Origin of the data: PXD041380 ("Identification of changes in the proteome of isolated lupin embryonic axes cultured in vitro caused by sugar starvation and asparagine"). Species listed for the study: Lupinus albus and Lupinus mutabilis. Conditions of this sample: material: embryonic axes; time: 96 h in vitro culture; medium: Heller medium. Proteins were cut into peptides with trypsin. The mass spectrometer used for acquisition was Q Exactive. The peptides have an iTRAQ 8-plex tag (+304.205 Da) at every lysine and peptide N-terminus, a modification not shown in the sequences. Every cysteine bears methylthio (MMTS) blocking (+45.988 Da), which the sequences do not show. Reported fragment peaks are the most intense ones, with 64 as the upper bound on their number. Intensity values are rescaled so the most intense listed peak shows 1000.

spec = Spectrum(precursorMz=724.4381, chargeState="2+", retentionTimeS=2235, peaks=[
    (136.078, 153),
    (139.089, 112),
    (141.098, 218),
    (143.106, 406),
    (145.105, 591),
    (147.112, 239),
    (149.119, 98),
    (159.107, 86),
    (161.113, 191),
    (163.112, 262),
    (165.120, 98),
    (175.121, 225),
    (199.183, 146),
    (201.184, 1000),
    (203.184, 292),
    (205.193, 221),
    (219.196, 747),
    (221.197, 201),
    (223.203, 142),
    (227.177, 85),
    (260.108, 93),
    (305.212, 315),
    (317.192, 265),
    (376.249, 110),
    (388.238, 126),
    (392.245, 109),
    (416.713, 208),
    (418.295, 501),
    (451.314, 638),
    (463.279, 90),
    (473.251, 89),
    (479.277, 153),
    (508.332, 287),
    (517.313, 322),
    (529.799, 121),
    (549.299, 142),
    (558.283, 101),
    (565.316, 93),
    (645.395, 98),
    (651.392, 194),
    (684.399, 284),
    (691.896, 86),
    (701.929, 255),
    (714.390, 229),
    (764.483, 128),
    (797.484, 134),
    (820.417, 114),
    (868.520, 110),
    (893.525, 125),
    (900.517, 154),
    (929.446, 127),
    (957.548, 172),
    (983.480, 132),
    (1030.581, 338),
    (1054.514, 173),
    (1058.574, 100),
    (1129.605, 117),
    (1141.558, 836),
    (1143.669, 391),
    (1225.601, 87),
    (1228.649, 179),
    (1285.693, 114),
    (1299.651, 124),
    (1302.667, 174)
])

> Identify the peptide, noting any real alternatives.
{"LHEIAEK": "firm, 99%"}

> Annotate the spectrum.
305.212: cleaved tag, 418.295: b1, 451.314: y1, 651.392: y3, 684.399: b3, 764.483: y4, 797.484: b4, 868.520: b5, 893.525: y5, 1030.581: y6

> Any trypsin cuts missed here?
No.

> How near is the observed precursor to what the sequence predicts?
The m/z should be 724.4401 in theory, so the error is -2.7 ppm.

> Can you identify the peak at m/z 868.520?
Peak at m/z 868.520, assigned b5: the first 5 residues (LHEIA), charge 1+.

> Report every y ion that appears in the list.
y1, y3, y4, y5 and y6.